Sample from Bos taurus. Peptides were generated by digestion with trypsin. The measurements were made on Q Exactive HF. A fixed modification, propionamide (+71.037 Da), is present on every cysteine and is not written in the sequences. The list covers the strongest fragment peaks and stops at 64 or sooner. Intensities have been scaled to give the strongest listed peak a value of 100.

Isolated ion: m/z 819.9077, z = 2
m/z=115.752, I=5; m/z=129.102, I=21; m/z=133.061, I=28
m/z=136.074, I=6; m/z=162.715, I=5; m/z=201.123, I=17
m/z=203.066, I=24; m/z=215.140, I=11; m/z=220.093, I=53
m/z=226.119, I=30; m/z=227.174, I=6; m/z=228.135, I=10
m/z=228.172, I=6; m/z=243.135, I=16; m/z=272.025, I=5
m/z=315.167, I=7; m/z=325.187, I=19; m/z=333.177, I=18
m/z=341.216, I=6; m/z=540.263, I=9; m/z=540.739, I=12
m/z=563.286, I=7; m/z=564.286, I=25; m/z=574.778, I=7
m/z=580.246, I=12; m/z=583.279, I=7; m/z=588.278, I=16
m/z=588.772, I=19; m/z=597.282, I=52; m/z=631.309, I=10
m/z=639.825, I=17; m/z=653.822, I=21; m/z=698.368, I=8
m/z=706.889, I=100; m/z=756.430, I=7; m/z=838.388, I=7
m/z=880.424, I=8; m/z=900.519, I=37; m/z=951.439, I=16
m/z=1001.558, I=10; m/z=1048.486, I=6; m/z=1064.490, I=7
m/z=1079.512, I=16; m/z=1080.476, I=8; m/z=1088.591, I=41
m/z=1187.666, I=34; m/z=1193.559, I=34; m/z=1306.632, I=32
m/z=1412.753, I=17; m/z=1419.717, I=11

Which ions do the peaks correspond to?
ion	m/z
y(1)	133.06
y(2)	220.09
y(3)	333.18
b(2)	243.14
b(8)	880.42
b(9)	951.44
b(10)	1079.51
b(10)(2+)	540.26
b(11)	1193.56
b(11)(2+)	597.28
b(12)	1306.63
b(12)(2+)	653.82
b(13)	1419.72
y(2)-17	203.07
y(3)-18	315.17
b(11)-18(2+)	588.28
b(11)-17(2+)	588.77
a(2)	215.14
int LS	201.12
int IL	227.17
int NI	228.14
int NIL	341.22

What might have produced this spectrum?
LEGTNVHEAQNILSN (0.99)

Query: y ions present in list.
y1, y2 and y3.

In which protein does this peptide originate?
Succinate--CoA ligase [GDP-forming] subunit beta, mitochondrial (SUCLG2, Q3MHX5), residues 393 to 407 (shared; other genes: 1).

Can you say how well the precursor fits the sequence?
Calc. m/z 819.9077, error 0.0 ppm.

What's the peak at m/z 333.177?
What appears at m/z 333.177 is y(3), namely the last 3 residues (LSN), charge 1+.